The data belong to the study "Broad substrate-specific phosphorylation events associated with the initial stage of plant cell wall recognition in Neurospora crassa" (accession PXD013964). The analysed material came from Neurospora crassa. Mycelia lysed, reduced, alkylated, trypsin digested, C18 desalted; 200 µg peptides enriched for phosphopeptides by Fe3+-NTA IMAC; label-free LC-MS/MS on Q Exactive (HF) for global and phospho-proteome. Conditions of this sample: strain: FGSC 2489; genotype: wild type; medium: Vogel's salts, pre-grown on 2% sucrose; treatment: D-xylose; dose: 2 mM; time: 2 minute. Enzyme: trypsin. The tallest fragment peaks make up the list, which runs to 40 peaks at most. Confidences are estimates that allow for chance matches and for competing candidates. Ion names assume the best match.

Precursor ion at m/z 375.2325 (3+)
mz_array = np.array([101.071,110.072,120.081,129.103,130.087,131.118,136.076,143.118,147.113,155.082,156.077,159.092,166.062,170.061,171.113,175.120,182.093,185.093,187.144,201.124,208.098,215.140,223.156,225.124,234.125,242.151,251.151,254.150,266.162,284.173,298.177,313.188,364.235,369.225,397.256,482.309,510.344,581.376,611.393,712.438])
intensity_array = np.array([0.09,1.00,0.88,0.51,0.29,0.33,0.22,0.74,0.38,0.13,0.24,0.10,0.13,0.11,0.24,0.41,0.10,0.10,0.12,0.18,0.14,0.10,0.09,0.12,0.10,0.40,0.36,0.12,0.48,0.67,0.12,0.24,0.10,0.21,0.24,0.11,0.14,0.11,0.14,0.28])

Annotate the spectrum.
y1 147.113, y2 284.173, y3 397.256, y4 510.344, y5 611.393, y6 712.438, b2 242.151, b3 313.188, y1-H2O 129.103, y1-NH3 130.087, y2-H2O 266.162, b2-NH3 225.124, p-H2O+++ 369.225, LIH internal 364.235, imm Q 101.071, imm H 110.072

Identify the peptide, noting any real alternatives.
LQAVTTLIHK
How sure: 0.99
Lower-ranked matches: none close